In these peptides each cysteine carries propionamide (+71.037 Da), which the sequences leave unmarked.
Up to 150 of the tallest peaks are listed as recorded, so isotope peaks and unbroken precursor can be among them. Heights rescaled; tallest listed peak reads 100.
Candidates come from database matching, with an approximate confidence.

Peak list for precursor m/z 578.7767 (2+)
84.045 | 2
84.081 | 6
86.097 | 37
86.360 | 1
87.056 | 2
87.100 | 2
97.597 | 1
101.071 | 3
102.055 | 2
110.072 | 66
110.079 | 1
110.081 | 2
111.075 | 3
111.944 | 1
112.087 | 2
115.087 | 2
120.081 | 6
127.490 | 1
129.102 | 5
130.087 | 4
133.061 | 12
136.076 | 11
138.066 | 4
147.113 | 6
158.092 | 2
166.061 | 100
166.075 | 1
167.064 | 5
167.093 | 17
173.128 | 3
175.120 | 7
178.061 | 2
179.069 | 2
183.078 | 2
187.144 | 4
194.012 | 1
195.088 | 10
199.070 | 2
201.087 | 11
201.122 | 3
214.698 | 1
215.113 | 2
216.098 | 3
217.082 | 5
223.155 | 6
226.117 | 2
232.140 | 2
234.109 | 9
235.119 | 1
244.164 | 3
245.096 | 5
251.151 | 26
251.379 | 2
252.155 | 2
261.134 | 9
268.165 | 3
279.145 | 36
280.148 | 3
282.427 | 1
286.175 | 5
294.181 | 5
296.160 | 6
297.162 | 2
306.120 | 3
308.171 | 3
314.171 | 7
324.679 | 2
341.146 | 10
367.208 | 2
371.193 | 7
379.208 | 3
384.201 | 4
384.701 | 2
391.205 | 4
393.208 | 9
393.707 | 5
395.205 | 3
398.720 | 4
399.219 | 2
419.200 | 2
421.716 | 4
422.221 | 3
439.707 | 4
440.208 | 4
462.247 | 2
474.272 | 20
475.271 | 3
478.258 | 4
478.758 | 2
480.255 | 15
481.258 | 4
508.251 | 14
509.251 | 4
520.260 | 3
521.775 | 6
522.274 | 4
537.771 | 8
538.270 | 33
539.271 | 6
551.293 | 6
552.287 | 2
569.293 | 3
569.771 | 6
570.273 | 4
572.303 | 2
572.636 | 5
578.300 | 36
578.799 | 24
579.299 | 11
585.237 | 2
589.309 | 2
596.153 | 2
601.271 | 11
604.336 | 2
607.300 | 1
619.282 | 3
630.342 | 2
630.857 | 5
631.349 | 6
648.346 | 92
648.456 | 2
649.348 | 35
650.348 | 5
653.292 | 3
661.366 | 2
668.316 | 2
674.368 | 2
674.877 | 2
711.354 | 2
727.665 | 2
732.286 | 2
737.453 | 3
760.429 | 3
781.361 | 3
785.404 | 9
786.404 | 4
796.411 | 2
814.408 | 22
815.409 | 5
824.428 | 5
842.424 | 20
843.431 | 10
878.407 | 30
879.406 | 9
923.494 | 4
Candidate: (fo)-HLPQDPM(ox)FK
ID confidence: good, 85%
Chemical formula: C52H77N13O15S
Monoisotopic mass: 1155.5383 Da
Bond coverage: 7 of 8
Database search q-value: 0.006
Protein: Citrate synthase, mitochondrial (CS, Q29RK1)
Protein positions: 367-375
Observed mass: 1155.539 Da
Marked peaks: imm Q-NH3 (84.045) | imm K-NH3 (84.081) | imm L/I (86.097) | imm L/I isotope (87.100) | imm Q (101.071) | imm H (110.072) | imm H isotope (111.075) | imm F (120.081) | y1-H2O (129.102) | y1-NH3 (130.087) | a1 (138.066) | y1 (147.113) | b1 (166.061) | b1 isotope (167.064) | PQ internal (226.117) | PM(ox) internal (245.096) | a2 (251.151) | a2 isotope (252.155) | b2-H2O (261.134) | b2 (279.145) | b2 isotope (280.148) | y2 (294.181) | PQD internal (341.146) | y7^2 (439.707) | y7^2 isotope (440.208) | y4-CH4SO (474.272) | y4-CH4SO isotope (475.271) | y4-H2O (520.260) | y4 (538.270) | y4 isotope (539.271) | precursor-H2O^2 (569.771) | precursor-H2O^2 isotope (570.273) | PQDPM(ox) internal (585.237) | b5-H2O (601.271) | b5 (619.282) | y5 (653.292) | y6 (781.361) | y7-CH4SO (814.408) | y7-CH4SO isotope (815.409) | y7 (878.407) | y7 isotope (879.406)

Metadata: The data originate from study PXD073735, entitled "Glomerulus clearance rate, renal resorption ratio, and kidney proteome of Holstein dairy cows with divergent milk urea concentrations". Sample species: Bos taurus. Experimental condition: strain: German Holstein; material: kidney cortex and medulla; medium: total mixed ration, 15% crude protein. Peptides were generated by digestion with trypsin. Run on Q Exactive HF.